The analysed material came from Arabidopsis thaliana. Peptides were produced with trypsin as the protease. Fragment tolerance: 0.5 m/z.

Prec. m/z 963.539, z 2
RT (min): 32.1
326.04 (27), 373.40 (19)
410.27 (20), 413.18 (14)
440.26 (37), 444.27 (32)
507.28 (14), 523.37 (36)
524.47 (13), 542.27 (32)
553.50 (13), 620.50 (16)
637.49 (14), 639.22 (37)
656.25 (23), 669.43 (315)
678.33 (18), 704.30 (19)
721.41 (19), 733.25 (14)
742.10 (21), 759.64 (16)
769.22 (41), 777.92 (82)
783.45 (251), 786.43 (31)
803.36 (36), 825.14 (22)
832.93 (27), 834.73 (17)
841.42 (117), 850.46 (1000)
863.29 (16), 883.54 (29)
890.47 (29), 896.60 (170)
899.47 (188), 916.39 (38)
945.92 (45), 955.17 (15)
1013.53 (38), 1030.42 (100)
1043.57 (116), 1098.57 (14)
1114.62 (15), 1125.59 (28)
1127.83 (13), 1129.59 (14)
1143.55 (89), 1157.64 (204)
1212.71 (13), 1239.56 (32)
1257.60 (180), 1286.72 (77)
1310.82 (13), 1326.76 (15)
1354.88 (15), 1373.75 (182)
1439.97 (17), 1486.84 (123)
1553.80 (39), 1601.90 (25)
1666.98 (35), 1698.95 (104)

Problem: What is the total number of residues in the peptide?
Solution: 18 amino acid residues.

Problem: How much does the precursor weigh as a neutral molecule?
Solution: 1925.063 Da = 2 × (m/z − 1.00728).

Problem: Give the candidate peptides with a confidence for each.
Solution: KVPDLSENFINPGAALLK - 99%

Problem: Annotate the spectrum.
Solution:
m/z 669.43: y_7
m/z 783.45: y_8
m/z 1157.64: y_11
m/z 899.47: y_17^2+
m/z 1373.75: y_13
m/z 1257.60: b_11
m/z 896.60: y_9
m/z 1486.84: y_14
m/z 841.42: y_16-H2O^2+ or y_16-NH3^2+
m/z 1043.57: y_10
m/z 1698.95: y_16
m/z 1030.42: b_9
m/z 1143.55: b_10
m/z 1286.72: y_12
m/z 1553.80: b_15
m/z 1013.53: b_9-NH3
m/z 440.26: b_4
m/z 1666.98: b_16
m/z 1239.56: b_11-H2O
m/z 444.27: y_4
m/z 883.54: b_8
m/z 1125.59: b_10-H2O
m/z 1601.90: y_15